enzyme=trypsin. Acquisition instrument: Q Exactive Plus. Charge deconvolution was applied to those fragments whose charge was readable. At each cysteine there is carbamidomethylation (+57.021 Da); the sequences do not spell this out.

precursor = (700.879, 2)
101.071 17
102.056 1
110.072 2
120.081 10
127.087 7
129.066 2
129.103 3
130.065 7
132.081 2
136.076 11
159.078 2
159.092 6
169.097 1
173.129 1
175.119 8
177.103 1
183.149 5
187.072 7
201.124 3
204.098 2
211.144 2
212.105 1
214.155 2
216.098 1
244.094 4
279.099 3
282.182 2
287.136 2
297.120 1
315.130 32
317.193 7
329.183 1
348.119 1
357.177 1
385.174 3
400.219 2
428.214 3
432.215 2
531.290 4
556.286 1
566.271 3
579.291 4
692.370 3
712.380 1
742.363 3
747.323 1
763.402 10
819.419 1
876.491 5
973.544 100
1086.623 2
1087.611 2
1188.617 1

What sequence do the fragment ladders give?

Charge 2+ and m/z 700.879 put the neutral mass of the precursor at 1399.743 Da.

The y ions, taken from the C-terminus, build up from water plus a proton (19.018):
y1 175.119: +156.101 = R
y3 317.193: +142.074 = a mass that would fit A + A
y4 432.215: +115.022 = D
y5 579.291: +147.076 = F
y6 692.370: +113.079 = L/I
y7 763.402: +71.032 = A
y8 876.491: +113.089 = L/I
y9 973.544: +97.053 = P
y10 1086.623: +113.079 = L/I
From the end of the y ladder to the whole peptide (MH+): 314.13 = a gap consistent with Q + W

Series: b; read from: N-terminus; start: a proton (1.007):
b ion 187.072: +186.065 = a gap consistent with W, or A + D, or E + G
b ion 315.130: +128.058 = Q
b ion 428.214: +113.084 = L/I

Sequence with mass gaps: [186.065 Da]QLPLALFD[142.074 Da]R. Read L as L or I.

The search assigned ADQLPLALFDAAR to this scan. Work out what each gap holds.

AD accounts for the 186.065 gap (calc. 186.064).
AA accounts for the 142.074 gap (calc. 142.074).
Calculated mass 1399.746 Da; observed 1399.743 Da.

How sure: 99%
Peaks accounted for:
175.119  y1
317.193  y3
432.215  y4
579.291  y5
692.370  y6
763.402  y7
876.491  y8
973.544  y9
1086.623  y10
187.072  b2
315.130  b3
428.214  b4
297.120  b3-H2O
159.078  a2
287.136  a3
400.219  a4
183.149  int LP-CO
211.144  int LP
216.098  int DQ-CO
244.094  int DQ
282.182  int PLA
357.177  int DQL
101.071  Q immonium
120.081  F immonium